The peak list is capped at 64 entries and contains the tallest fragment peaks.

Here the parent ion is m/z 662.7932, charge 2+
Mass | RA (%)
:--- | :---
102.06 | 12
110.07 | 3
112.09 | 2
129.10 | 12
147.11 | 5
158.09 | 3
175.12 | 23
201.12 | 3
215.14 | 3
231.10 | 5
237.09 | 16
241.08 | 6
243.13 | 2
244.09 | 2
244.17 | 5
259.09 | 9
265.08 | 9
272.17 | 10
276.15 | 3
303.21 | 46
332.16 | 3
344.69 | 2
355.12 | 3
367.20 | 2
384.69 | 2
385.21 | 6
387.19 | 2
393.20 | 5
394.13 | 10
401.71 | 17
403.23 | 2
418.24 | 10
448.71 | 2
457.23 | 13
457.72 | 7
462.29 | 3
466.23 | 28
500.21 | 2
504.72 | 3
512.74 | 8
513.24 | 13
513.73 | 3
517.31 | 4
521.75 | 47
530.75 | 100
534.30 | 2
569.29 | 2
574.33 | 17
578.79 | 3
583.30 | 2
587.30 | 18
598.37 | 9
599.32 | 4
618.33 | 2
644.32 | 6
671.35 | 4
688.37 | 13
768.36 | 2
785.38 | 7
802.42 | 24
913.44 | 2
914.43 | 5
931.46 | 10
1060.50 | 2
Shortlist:
1. C[+47.9847]LEENNGVDKR [0.80]
2. C[+47.9847]IEENNGVDKR [0.10]
Mass alone cannot separate the I and L versions.
Observed mass: 1323.572 Da
What each peak is (best match): y1 (175.12); y2 (303.21); y3 (418.24); y4 (517.31); y5 (574.33); y6 (688.37); y6²⁺ (344.69); y7 (802.42); y7²⁺ (401.71); y8 (931.46); y8²⁺ (466.23); y9 (1060.50); y9²⁺ (530.75); y10²⁺ (587.30); b2 (265.08); b3 (394.13); y1-NH3 (158.09); y6-NH3 (671.35); y7-NH3 (785.38); y7-NH3²⁺ (393.20); y8-H2O (913.44); y8-NH3 (914.43); y8-H2O²⁺ (457.23); y8-NH3²⁺ (457.72); y9-H2O²⁺ (521.75); y10-NH3²⁺ (578.79); a2 (237.09); LE-CO internal (215.14); EE-CO internal (231.10); EE-H2O internal (241.08); LE internal (243.13); EN internal (244.09); EE internal (259.09); imm. E (102.06); imm. R-NH3 (112.09)

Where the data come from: Species: Mus musculus. Sample details: genotype: wild type; material: forebrain; extract: integral membrane fraction (carbonate-extracted); time: adult. The protease used was trypsin.